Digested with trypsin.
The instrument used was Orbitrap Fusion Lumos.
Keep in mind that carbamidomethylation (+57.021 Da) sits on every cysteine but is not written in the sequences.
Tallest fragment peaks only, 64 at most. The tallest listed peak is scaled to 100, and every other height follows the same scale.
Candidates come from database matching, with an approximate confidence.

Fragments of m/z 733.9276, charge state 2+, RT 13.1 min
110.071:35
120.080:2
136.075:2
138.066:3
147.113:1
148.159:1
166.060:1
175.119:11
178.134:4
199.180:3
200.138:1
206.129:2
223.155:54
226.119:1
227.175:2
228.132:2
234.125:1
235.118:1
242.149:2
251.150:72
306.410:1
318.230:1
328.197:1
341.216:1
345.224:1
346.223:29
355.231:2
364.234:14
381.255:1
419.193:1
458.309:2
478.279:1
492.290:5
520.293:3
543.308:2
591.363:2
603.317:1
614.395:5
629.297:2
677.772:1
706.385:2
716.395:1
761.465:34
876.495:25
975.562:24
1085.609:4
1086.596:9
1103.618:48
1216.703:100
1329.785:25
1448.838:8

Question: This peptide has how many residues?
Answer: 13 residues in total.

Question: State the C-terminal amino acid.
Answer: Arginine (R).

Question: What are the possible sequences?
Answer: HLIQVDFGVLAVR
Probability: 99%

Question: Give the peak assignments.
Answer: 175.119 -> y1+, 345.224 -> y3+, 458.309 -> y4+, 614.395 -> y6+, 761.465 -> y7+, 876.495 -> y8+, 975.562 -> y9+, 1103.618 -> y10+, 1216.703 -> y11+, 1329.785 -> y12+, 251.150 -> b2+, 364.234 -> b3+, 492.290 -> b4+, 591.363 -> b5+, 706.385 -> b6+, 328.197 -> y3-NH3+, 1085.609 -> y10-H2O+, 1086.596 -> y10-NH3+, 543.308 -> y10-H2O++, 346.223 -> b3-H2O+, 223.155 -> a2+, 199.180 -> int LI-CO, 200.138 -> int QV-CO, 227.175 -> int LI, 228.132 -> int QV, 242.149 -> int IQ, 341.216 -> int IQV, 355.231 -> int LIQ, 419.193 -> int VDFG, 110.071 -> immonium H, 120.080 -> immonium F

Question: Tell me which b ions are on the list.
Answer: b2, b3, b4, b5 and b6.